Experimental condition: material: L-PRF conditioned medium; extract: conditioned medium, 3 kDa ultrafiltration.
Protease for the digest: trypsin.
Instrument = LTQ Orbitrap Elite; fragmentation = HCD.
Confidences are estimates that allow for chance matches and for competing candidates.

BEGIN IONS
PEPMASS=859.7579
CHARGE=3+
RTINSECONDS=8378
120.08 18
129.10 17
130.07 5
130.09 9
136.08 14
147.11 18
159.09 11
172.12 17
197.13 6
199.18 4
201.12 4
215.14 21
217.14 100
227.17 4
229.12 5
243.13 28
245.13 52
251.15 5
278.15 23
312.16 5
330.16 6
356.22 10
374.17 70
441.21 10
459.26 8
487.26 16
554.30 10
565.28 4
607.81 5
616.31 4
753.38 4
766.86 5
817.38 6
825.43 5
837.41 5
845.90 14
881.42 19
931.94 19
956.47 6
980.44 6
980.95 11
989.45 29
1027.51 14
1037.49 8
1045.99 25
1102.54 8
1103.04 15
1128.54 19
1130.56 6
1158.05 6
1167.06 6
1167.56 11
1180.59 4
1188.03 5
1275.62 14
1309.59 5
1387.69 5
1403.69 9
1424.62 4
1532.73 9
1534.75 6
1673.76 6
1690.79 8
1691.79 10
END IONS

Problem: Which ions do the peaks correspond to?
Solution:
m/z 147.11: y1 +K
m/z 278.15: y2 +M
m/z 441.21: y3 +Y
m/z 554.30: y4 +L
m/z 825.43: y6 +RD
m/z 956.47: y7 +M
m/z 1027.51: y8 +A
m/z 1128.54: y9 +T
m/z 1275.62: y10 +F
m/z 1403.69: y11 +Q
m/z 1532.73: y12 +E
m/z 766.86: y12++
m/z 817.38: y13++ +T
m/z 1690.79: y14 +G
m/z 845.90: y14++
m/z 881.42: y15++ +A
m/z 931.94: y16++ +T
m/z 989.45: y17++ +D
m/z 1045.99: y18++ +L
m/z 1102.54: y19++ +I
m/z 1167.06: y20++ +E
m/z 245.13: b2 +ML
m/z 374.17: b3 +E
m/z 487.26: b4 +I
m/z 129.10: y1-H2O
m/z 130.09: y1-NH3
m/z 1673.76: y14-NH3
m/z 980.44: y17-H2O++
m/z 980.95: y17-NH3++
m/z 1037.49: y18-NH3++
m/z 1158.05: y20-H2O++
m/z 217.14: a2
m/z 459.26: a4
m/z 199.18: IL-CO internal
m/z 201.12: LD-CO internal
m/z 215.14: LE-CO internal
m/z 227.17: IL internal
m/z 229.12: LD internal
m/z 243.13: LE internal
m/z 312.16: LDT-H2O internal
m/z 330.16: LDT internal
m/z 356.22: LEI internal
m/z 120.08: imm F
m/z 136.08: imm Y
m/z 1103.04: y19++ isotope
m/z 1167.56: y20++ isotope
m/z 1691.79: y14 isotope

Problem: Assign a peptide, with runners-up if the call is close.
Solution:
  MLEILDTAGTEQFTAMRDLYMK [0.90]